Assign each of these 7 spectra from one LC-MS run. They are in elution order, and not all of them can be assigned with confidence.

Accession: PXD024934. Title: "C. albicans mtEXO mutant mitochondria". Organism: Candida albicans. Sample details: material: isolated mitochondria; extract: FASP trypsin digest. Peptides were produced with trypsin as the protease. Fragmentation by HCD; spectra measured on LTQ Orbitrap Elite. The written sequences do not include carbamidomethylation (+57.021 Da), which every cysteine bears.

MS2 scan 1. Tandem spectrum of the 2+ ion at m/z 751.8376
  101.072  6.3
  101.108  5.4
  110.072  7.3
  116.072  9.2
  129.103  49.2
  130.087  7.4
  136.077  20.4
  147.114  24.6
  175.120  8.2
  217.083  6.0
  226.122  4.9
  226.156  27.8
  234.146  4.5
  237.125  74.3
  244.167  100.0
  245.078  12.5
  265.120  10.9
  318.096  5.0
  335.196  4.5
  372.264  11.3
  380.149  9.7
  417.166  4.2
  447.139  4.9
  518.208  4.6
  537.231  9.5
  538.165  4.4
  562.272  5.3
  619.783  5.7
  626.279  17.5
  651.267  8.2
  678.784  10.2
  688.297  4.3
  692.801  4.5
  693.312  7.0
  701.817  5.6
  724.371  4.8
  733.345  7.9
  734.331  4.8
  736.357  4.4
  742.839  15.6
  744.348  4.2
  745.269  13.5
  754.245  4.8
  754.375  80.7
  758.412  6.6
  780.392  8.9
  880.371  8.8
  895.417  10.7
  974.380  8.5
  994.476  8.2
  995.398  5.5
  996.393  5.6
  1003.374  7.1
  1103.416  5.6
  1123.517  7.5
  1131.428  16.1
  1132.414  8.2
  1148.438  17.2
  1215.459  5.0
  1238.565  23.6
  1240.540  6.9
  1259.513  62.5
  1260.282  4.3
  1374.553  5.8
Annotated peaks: 147.114 is y_1, 244.167 is y_2, 372.264 is y_3, 758.412 is y_6, 895.417 is y_7, 994.476 is y_8, 1123.517 is y_9, 562.272 is y_9++, 1238.565 is y_10, 619.783 is y_10++, 265.120 is b_2, 380.149 is b_3, 745.269 is b_6, 1131.428 is b_9, 1259.513 is b_10, 678.784 is b_11++, 129.103 is y_1-H2O, 130.087 is y_1-NH3, 226.156 is y_2-H2O, 692.801 is y_11-NH3++, 237.125 is a_2, 1103.416 is a_9, 742.839 is parent-H2O++, 217.083 is internal DE-CO, 245.078 is internal DE, 101.072 is immonium Q, 101.108 is immonium K, 136.077 is immonium Y
Peptide call: TYDEVDQEEKPK plus a sodium ion in place of a proton (+21.982 Da), site not determined, fairly confident
Protein: RRM domain-containing protein (CAALFM_C504470CA, Q5AK88); Residues: 119-130

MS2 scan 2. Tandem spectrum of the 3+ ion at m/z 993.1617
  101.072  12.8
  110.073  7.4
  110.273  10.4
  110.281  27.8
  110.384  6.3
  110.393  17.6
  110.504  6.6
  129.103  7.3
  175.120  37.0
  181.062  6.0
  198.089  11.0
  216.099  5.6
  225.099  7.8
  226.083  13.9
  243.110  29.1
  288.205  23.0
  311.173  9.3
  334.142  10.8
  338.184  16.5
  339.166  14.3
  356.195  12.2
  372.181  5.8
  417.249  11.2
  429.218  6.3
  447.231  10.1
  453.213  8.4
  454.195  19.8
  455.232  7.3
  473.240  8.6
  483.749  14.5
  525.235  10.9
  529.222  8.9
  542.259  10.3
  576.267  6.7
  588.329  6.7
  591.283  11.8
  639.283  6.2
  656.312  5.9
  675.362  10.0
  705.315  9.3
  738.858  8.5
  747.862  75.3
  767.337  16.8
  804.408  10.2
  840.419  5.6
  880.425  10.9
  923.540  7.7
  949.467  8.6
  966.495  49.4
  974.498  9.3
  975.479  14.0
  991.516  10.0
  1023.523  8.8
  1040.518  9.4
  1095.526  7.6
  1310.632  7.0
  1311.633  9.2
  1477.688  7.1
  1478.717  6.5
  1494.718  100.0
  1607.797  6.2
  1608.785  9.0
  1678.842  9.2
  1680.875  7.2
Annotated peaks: 175.120 is y_1, 338.184 is y_2, 588.329 is y_4, 675.362 is y_5, 966.495 is y_8, 483.749 is y_8++, 1310.632 is y_11, 1494.718 is y_13, 747.862 is y_13++, 1607.797 is y_14, 804.408 is y_14++, 1678.842 is y_15, 1040.518 is y_19++, 243.110 is b_2, 356.195 is b_3, 542.259 is b_5, 949.467 is y_8-NH3, 1477.688 is y_13-NH3, 738.858 is y_13-H2O++, 225.099 is b_2-H2O, 226.083 is b_2-NH3, 339.166 is b_3-NH3, 453.213 is b_4-H2O, 454.195 is b_4-NH3, 525.235 is b_5-NH3, 639.283 is b_6-NH3, 767.337 is b_7-NH3, 880.425 is b_8-NH3, 1311.633 is b_25-NH3++, 101.072 is a_1, 198.089 is internal NT-H2O, 216.099 is internal NT, 110.073 is immonium H
Peptide call: QNLDANQISNTVAIPSSQEPGHSHIYR with an M+1 precursor, fairly confident
Elemental formula: C126H198N40O44; Protein: Faa2-1p (FAA2-1, A0A1D8PHL1); Residues: 19-45

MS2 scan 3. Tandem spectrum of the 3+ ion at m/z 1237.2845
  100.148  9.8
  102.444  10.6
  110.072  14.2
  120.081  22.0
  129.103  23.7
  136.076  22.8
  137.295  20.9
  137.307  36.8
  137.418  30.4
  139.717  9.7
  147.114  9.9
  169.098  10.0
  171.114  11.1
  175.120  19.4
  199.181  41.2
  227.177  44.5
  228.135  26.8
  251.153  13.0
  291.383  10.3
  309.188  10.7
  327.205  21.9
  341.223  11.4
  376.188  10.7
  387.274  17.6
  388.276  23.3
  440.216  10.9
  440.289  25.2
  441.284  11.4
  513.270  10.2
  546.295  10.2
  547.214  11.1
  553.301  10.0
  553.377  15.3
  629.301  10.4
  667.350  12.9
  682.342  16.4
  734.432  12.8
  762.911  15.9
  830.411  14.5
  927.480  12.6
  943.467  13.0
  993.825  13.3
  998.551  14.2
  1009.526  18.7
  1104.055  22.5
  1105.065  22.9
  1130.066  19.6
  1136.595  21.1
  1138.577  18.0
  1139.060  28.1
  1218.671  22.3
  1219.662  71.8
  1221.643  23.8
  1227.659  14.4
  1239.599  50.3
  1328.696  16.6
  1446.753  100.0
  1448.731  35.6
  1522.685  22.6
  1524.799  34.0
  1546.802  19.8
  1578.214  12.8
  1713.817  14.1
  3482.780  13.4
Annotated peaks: 147.114 is y_1, 734.432 is y_6, 1009.526 is y_9, 1227.659 is y_11, 1328.696 is y_12, 1524.799 is y_14, 762.911 is y_14++, 1138.577 is y_21++, 1578.214 is y_28++, 227.177 is b_2, 553.377 is b_5, 129.103 is y_1-H2O, 1130.066 is y_21-NH3++, 199.181 is a_2, 327.205 is internal LNV, 440.289 is internal LLNV, 110.072 is immonium H, 120.081 is immonium F, 136.076 is immonium Y
Peptide call: ILLNVLDNCEFTPYSSESTPVTFATSSHSHLIK with an M+2 precursor, leaning or ILLNVLDN[Deamidated]CEFTPYSSESTPVTFATSSHSHLIK with an M+1 precursor, doubtful
The 1 Da shift has two readings: isotope or deamidation.
Protein: Mmc1 C-terminal domain-containing protein (CAALFM_C200590WA, A0A1D8PG47); Residues: 203-235

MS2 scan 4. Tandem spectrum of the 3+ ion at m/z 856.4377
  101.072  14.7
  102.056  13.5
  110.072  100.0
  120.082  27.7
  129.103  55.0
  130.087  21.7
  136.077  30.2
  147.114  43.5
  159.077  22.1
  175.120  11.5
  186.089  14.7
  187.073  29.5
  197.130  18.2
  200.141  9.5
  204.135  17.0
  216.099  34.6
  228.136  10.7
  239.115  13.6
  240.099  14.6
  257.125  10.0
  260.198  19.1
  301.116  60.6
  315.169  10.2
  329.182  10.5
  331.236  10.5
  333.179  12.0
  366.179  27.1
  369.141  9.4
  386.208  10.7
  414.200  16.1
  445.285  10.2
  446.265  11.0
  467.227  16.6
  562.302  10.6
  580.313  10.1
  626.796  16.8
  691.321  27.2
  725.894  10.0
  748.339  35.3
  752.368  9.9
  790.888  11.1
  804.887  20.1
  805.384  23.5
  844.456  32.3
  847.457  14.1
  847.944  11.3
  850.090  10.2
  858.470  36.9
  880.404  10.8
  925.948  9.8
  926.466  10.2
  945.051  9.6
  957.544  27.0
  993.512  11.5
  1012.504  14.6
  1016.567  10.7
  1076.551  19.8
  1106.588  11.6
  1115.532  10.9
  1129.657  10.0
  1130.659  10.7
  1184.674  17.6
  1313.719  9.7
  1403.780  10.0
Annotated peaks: 147.114 is y_1, 260.198 is y_2, 331.236 is y_3, 445.285 is y_4, 844.456 is y_8, 957.544 is y_9, 1184.674 is y_11, 1313.719 is y_12, 725.894 is y_13++, 1012.504 is y_18++, 1076.551 is y_19++, 187.073 is b_2, 301.116 is b_3, 414.200 is b_4, 1115.532 is b_10, 626.796 is b_11++, 691.321 is b_12++, 748.339 is b_13++, 804.887 is b_14++, 925.948 is b_16++, 129.103 is y_1-H2O, 130.087 is y_1-NH3, 159.077 is a_2, 386.208 is a_4, 850.090 is parent-NH3+++, 186.089 is internal AN, 200.141 is internal NL-CO, 228.136 is internal NL, 257.125 is internal AAN, 101.072 is immonium Q, 102.056 is immonium E, 110.072 is immonium H, 805.384 is b_14++ isotope
Peptide call: DANLKDSIEEHENLIEQAANALK with an M+2 precursor, confident
Elemental formula: C108H177N31O41; Protein: Uncharacterized protein (CAALFM_C700350CA, A0A1D8PQJ8); Residues: 196-218

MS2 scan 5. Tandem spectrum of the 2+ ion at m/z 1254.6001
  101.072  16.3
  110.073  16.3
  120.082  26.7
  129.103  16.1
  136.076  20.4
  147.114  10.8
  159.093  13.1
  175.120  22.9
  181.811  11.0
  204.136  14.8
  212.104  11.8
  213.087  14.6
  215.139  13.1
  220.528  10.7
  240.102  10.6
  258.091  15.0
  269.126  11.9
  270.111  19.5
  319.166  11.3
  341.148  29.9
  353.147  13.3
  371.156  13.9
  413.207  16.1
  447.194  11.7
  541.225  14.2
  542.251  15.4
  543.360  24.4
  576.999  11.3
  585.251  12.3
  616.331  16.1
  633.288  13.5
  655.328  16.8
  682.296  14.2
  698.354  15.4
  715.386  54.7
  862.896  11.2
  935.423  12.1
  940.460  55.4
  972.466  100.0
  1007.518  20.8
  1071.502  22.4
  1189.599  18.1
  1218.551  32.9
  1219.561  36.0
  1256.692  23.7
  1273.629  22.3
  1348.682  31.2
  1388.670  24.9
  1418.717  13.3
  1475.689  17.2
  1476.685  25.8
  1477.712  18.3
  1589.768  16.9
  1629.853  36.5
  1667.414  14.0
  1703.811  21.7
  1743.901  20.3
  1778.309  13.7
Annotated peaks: 175.120 is y_1, 940.460 is y_8, 1071.502 is y_9, 1218.551 is y_10, 1388.670 is y_12, 1475.689 is y_13, 1703.811 is y_15, 269.126 is internal NPG, 270.111 is internal PGD, 371.156 is internal PGDT, 585.251 is internal PGDTVD, 120.082 is immonium F, 136.076 is immonium Y, 1219.561 is y_10 isotope, 1476.685 is y_13 isotope
Peptide call: SMNPGDTVDLSGIFMPSPYTGYR with an M+3 precursor, fairly confident
Elemental formula: C110H165N27O36S2; Protein: DNA replication licensing factor MCM7 (CDC47, A0A1D8PIE7); Residues: 324-346

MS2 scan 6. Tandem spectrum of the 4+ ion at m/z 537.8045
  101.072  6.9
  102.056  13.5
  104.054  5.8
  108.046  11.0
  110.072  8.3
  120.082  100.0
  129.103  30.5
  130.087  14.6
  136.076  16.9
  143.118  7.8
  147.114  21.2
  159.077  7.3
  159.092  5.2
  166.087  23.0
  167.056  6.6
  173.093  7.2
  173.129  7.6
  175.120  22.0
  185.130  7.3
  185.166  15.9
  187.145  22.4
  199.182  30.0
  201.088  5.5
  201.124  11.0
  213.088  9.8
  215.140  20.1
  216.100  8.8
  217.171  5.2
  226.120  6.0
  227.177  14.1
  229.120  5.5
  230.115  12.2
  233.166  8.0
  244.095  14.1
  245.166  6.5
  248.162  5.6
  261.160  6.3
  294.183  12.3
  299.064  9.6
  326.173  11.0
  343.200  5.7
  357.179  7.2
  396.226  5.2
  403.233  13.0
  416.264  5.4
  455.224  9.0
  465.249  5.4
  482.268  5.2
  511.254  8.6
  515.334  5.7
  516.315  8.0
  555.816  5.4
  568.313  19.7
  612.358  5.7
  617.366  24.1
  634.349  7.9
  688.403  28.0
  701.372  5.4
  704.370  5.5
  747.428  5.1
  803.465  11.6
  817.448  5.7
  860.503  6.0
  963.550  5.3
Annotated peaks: 147.114 is y_1, 294.183 is y_2, 963.550 is y_8, 555.816 is y_9++, 612.358 is y_10++, 455.224 is b_4, 568.313 is b_5, 129.103 is y_1-H2O, 130.087 is y_1-NH3, 226.120 is b_2-NH3, 326.173 is internal PDL, 357.179 is internal LNE, 102.056 is immonium E, 120.082 is immonium F
Peptide call: NKPDLLNELFADKELLFK with an M+1 precursor, fairly confident
Elemental formula: C100H159N23O29; Protein: HECT-type E3 ubiquitin transferase (CAALFM_CR01170WA, Q5A892); Residues: 465-482

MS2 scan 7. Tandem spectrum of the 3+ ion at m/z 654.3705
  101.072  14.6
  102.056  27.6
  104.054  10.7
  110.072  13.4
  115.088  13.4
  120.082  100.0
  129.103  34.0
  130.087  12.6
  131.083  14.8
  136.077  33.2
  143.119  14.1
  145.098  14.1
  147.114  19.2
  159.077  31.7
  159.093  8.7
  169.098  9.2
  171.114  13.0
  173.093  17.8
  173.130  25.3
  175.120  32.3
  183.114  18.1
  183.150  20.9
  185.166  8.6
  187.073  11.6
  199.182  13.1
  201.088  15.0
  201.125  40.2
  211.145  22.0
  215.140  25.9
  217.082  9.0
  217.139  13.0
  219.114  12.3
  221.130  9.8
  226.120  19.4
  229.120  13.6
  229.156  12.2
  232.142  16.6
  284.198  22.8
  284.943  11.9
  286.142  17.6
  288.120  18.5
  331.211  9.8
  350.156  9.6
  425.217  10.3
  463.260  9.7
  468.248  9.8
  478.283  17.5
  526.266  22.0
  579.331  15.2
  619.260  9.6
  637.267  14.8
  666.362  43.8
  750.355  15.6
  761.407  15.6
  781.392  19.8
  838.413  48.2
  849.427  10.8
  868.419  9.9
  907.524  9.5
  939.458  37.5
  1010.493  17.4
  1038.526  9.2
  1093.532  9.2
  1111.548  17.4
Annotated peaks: 175.120 is y_1, 425.217 is y_3, 526.266 is y_4, 868.419 is y_7, 1038.526 is y_9, 171.114 is b_2, 284.198 is b_3, 143.119 is a_2, 102.056 is immonium E, 136.077 is immonium Y
Peptide call: LGLIPLVSEGIDNLTYSR with an M+1 precursor, fairly confident
Elemental formula: C88H146N22O28; Protein: DNA-directed RNA polymerase II subunit RPB3 (CAALFM_C405630WA, Q5A462); Residues: 70-87